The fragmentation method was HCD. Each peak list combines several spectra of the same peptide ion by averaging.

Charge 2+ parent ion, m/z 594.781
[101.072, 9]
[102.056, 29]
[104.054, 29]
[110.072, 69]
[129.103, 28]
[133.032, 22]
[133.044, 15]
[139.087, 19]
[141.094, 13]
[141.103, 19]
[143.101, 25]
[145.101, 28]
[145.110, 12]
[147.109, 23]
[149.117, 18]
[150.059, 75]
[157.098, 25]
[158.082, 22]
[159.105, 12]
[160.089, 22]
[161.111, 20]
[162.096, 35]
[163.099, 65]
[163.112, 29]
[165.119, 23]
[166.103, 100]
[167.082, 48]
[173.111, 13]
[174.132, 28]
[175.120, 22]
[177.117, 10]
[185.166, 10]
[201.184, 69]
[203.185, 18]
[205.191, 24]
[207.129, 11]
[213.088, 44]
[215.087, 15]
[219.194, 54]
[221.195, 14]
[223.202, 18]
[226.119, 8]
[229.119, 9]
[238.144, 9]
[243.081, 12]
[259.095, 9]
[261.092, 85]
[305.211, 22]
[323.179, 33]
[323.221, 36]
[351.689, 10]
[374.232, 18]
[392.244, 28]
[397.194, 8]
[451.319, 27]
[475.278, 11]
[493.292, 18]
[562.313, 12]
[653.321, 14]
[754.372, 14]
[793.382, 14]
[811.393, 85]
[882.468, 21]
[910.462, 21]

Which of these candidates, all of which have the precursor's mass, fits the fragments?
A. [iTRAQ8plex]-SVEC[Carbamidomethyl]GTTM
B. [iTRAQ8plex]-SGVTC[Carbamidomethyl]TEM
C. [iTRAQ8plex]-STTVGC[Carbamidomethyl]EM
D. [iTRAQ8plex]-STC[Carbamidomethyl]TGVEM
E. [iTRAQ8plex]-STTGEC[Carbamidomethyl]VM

The answer is D. The counts of b and y ions that match are 2 for A, 3 for B, 4 for C, 7 for D and 3 for E.

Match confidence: confident
Labelled peaks: 261.092: y2-H2O, 811.393: b5, 150.059: y1, 104.054: immonium M, 102.056: immonium E, 392.244: b1, 305.211: whole tag, 882.468: a6, 910.462: b6, 493.292: b2, 133.044: immonium C(cam), 754.372: b4, 653.321: b3, 793.382: b5-H2O, 475.278: b2-H2O